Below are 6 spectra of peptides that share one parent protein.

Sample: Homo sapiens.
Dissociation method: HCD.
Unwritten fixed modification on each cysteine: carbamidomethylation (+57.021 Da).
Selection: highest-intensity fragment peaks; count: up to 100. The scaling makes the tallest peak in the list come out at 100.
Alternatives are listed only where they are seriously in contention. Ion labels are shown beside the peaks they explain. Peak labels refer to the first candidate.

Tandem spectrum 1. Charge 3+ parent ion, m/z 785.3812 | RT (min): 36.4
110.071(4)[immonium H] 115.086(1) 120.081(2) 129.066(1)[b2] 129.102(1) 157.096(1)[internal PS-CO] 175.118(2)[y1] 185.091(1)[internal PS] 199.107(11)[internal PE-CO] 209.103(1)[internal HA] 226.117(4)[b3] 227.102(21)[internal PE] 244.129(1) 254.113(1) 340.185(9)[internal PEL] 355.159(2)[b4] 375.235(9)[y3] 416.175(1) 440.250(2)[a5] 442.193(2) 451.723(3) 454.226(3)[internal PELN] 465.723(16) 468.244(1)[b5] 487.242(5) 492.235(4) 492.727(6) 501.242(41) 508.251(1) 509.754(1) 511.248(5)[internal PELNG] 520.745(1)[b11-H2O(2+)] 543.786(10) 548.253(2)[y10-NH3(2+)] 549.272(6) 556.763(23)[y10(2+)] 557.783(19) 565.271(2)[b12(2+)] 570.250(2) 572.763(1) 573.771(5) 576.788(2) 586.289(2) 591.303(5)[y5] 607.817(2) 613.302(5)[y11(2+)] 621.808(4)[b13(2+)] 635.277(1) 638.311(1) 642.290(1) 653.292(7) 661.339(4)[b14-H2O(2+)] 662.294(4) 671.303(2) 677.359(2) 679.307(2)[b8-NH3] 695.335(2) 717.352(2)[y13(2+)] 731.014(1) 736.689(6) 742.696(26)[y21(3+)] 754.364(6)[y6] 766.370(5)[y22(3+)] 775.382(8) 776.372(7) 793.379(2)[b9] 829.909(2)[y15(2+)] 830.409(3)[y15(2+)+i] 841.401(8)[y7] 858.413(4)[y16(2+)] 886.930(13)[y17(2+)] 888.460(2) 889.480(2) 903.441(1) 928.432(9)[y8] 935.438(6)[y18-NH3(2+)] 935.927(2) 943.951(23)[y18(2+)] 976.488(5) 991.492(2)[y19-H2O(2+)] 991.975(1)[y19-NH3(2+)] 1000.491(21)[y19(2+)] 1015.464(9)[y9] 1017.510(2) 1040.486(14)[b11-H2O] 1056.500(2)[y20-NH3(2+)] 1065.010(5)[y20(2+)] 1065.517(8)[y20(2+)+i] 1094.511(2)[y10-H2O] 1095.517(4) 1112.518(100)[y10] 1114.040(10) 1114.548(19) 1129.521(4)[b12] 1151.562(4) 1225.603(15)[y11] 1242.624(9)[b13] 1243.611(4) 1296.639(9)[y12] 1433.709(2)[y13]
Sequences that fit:
1. GAPELNGGPQHALPSSSYTDLSR, probability 99%

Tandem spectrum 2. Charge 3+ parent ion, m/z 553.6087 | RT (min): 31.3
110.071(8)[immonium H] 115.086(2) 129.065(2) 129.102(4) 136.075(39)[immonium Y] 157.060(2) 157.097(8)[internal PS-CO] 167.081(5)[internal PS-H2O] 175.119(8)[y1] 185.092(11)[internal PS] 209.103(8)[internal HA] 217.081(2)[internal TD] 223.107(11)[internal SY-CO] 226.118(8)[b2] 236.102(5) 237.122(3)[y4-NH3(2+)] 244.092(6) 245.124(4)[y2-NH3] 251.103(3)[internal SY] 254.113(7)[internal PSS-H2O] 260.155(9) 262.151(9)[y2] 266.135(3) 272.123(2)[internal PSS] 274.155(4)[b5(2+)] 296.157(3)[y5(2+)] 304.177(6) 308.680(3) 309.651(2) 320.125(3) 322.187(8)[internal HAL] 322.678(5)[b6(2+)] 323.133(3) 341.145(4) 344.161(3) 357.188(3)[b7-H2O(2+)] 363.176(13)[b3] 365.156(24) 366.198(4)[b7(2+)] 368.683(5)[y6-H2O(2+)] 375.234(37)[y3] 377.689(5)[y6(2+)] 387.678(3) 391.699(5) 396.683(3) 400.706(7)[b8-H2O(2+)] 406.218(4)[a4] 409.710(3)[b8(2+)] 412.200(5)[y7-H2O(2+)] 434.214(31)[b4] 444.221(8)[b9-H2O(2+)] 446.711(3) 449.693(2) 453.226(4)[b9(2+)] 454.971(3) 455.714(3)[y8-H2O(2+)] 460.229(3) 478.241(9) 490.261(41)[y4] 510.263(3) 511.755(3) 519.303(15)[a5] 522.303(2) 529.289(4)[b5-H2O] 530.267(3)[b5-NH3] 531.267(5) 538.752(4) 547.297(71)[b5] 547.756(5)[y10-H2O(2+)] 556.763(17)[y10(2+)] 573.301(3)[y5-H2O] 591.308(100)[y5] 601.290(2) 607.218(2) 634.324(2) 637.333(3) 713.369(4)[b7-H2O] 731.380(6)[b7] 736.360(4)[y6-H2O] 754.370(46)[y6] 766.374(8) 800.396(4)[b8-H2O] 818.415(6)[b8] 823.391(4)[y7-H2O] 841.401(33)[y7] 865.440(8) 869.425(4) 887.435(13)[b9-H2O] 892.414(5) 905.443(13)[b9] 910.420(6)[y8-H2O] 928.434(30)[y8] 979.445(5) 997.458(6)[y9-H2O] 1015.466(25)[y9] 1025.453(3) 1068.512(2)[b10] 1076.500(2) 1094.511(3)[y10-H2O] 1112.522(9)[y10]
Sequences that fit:
1. PQHALPSSSYTDLSR, probability 99%

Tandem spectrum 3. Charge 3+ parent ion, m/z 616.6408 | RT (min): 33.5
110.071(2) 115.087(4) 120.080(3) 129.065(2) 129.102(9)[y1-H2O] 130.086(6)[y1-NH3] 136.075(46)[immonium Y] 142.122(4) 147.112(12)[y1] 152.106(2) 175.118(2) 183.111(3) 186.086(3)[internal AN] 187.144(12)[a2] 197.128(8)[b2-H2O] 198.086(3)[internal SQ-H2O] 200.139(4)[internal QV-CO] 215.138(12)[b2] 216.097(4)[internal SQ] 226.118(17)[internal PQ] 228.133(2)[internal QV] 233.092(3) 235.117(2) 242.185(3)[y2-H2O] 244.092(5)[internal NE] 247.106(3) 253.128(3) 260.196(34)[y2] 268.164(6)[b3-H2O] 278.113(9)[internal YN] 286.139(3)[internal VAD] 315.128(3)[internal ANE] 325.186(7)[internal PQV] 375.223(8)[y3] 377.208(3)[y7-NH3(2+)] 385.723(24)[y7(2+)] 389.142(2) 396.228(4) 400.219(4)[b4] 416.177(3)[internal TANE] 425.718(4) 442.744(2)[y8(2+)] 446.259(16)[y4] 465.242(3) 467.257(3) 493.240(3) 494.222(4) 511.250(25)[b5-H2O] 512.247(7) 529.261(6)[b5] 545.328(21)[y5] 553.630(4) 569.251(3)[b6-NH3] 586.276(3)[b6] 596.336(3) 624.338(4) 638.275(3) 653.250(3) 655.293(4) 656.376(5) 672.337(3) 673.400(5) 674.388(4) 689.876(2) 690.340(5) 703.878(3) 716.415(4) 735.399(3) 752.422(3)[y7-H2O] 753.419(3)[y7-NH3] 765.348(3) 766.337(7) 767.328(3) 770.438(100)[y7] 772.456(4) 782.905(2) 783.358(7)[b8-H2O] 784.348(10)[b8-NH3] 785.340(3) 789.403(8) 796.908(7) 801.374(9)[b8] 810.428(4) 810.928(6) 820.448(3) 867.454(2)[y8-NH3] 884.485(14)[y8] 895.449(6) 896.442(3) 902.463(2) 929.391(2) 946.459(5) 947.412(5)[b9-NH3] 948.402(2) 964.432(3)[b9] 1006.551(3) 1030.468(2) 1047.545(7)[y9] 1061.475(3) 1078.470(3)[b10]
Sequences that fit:
1. LTANEGSQYNPQVADLK, probability 99%

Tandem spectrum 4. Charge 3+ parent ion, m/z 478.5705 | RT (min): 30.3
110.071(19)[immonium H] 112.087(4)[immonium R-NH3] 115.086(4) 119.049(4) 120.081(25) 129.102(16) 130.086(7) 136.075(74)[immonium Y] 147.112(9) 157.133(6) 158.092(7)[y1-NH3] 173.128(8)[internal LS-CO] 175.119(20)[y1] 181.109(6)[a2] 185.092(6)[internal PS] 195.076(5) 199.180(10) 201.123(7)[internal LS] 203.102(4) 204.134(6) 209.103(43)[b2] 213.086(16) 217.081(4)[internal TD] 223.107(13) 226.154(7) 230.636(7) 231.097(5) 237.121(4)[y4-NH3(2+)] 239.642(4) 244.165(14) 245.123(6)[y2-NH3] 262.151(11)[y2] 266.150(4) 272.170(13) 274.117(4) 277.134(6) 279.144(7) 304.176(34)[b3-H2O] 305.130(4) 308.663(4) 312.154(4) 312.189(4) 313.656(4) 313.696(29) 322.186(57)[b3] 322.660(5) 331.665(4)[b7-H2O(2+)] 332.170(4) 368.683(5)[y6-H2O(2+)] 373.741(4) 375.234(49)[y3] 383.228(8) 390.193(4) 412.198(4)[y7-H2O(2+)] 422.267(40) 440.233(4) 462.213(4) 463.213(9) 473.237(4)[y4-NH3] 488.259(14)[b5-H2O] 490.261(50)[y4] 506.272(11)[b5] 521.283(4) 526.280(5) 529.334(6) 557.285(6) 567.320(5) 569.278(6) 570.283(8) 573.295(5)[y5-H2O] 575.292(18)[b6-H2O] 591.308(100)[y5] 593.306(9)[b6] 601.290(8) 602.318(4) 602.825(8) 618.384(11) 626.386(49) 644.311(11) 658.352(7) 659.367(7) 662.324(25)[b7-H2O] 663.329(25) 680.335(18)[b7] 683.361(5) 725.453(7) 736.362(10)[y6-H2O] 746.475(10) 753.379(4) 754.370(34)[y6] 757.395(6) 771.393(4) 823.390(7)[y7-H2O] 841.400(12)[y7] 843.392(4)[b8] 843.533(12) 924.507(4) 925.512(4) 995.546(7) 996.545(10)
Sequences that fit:
1. HALPSSSYTDLSR, probability 99%

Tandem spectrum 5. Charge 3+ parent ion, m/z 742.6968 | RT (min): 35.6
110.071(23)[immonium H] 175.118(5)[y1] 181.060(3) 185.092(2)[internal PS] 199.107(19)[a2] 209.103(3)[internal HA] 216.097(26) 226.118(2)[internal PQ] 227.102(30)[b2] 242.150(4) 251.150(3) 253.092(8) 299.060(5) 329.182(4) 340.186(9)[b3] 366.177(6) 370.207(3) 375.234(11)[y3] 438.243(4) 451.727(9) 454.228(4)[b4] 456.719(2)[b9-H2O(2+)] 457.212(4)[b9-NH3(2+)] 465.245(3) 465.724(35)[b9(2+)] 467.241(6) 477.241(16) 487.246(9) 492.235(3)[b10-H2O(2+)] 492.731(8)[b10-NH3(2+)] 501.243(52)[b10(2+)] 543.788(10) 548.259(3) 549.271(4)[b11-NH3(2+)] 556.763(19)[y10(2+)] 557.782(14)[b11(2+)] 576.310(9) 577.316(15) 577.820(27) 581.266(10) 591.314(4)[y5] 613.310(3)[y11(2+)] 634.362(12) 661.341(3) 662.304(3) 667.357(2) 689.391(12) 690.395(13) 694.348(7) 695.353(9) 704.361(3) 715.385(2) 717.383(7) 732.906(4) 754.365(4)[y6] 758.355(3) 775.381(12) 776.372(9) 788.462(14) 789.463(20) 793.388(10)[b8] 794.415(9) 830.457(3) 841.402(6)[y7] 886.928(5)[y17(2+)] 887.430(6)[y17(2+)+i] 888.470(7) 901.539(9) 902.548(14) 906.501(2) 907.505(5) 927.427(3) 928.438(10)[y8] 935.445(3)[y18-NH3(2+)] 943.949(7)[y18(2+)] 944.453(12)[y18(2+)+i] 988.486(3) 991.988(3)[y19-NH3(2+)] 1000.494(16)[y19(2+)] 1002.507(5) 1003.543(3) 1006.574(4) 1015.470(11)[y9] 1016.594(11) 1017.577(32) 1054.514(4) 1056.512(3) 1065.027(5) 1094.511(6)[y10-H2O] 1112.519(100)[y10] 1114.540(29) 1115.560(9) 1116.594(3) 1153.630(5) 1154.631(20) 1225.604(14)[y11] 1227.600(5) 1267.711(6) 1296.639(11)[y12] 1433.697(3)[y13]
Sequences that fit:
1. PELNGGPQHALPSSSYTDLSR, probability 99%

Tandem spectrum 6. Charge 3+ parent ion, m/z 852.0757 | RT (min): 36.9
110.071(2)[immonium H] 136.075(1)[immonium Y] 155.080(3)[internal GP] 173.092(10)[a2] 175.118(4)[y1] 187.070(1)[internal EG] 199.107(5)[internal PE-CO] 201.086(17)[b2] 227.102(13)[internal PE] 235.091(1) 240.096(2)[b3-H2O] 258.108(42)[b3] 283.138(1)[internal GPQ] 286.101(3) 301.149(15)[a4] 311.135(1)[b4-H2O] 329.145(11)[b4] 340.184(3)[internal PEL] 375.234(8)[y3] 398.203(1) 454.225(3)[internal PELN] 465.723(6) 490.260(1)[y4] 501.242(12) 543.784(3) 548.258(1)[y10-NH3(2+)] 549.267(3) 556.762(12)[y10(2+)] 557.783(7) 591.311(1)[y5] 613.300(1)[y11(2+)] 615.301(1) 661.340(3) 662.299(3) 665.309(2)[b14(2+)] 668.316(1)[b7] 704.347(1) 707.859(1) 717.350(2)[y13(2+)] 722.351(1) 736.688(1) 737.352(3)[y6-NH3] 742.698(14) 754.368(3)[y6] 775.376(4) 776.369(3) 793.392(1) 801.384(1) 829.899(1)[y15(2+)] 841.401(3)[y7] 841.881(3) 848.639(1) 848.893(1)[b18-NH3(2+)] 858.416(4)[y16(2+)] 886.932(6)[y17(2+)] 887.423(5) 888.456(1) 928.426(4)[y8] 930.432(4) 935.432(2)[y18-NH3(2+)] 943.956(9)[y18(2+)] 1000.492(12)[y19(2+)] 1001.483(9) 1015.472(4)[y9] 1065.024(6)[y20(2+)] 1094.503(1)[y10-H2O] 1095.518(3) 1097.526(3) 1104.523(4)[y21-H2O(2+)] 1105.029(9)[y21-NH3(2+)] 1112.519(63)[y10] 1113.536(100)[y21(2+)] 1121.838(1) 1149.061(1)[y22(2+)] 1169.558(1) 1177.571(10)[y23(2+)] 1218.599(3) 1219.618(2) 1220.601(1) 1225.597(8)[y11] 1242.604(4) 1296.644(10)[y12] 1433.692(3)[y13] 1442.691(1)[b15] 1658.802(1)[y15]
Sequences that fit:
1. AEGAPELNGGPQHALPSSSYTDLSR, probability 99%

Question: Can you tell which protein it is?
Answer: Peroxisome proliferator-activated receptor delta (PPARD, Q03181).

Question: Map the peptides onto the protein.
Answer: AEGAPELNGGPQHALPSSSYTDLSR (23-47), GAPELNGGPQHALPSSSYTDLSR (25-47), PELNGGPQHALPSSSYTDLSR (27-47), PQHALPSSSYTDLSR (33-47), HALPSSSYTDLSR (35-47), LTANEGSQYNPQVADLK (160-176).

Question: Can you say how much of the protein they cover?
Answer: 10%, that is 42 of 441 residues.